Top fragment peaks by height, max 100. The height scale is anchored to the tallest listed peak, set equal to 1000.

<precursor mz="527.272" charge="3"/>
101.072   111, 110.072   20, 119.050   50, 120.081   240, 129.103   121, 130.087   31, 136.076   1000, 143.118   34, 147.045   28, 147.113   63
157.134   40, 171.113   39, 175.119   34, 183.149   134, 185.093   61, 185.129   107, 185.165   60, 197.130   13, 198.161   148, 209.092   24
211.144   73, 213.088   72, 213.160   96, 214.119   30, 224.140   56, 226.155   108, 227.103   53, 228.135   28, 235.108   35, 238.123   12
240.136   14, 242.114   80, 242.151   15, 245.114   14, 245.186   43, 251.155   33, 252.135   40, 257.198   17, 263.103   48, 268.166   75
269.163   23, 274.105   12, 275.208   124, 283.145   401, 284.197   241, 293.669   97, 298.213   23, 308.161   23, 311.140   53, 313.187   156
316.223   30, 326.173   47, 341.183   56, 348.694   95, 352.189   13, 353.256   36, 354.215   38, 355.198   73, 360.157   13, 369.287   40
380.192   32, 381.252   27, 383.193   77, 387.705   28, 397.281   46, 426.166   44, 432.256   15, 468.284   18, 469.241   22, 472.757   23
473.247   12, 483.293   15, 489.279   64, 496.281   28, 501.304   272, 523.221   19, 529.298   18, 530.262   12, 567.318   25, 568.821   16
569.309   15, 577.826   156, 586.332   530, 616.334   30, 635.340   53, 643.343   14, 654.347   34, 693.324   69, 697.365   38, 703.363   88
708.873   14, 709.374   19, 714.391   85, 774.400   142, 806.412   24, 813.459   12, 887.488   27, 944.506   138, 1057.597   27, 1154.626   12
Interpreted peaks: 147.113 -> y1, 275.208 -> y2, 501.304 -> y4, 251.155 -> y4(2+), 616.334 -> y5, 703.363 -> y6, 352.189 -> y6(2+), 774.400 -> y7, 387.705 -> y7(2+), 887.488 -> y8, 944.506 -> y9, 472.757 -> y9(2+), 1057.597 -> y10, 529.298 -> y10(2+), 577.826 -> y11(2+), 635.340 -> y12(2+), 708.873 -> y13(2+), 311.140 -> b2, 426.166 -> b3, 523.221 -> b4, 693.324 -> b6, 806.412 -> b7, 129.103 -> y1-H2O, 130.087 -> y1-NH3, 257.198 -> y2-H2O, 483.293 -> y4-H2O, 242.151 -> y4-H2O(2+), 568.821 -> y11-H2O(2+), 569.309 -> y11-NH3(2+), 283.145 -> a2, 143.118 -> internal-LG-CO, 157.134 -> internal-LA-CO, 171.113 -> internal-LG, 183.149 -> internal-PL-CO, 185.093 -> internal-DP-CO, 185.129 -> internal-LA, 209.092 -> internal-PE-H2O, 211.144 -> internal-PL, 213.088 -> internal-DP, 227.103 -> internal-PE, 235.108 -> internal-FD-CO, 263.103 -> internal-FD, 268.166 -> internal-PLG, 274.105 -> internal-ASD, 284.197 -> internal-LGL, 326.173 -> internal-DPL, 355.198 -> internal-PEK, 360.157 -> internal-FDP, 381.252 -> internal-PLGL, 383.193 -> internal-DPLG, 120.081 -> imm F, 136.076 -> imm Y, 709.374 -> y13(2+) 13C
Proposed peptide: YFDPLGLASDPEKK, 0.99
Modifications: none
Chemical formula: C73H110N16O23
Monoisotopic mass: 1578.7930 Da
Source protein: Chlorophyll a-b binding protein, chloroplastic (AXG93_2284s1010, A0A176VRB8)
Residues: 240-253

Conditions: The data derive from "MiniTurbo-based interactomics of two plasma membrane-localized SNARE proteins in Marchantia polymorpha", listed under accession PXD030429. Source species: Marchantia polymorpha. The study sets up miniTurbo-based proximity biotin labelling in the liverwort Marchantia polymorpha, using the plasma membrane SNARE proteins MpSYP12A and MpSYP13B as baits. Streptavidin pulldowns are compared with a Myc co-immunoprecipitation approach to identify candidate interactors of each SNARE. The proteins underwent trypsin digestion. The fragmentation method was HCD, and the measurements were made on Q Exactive.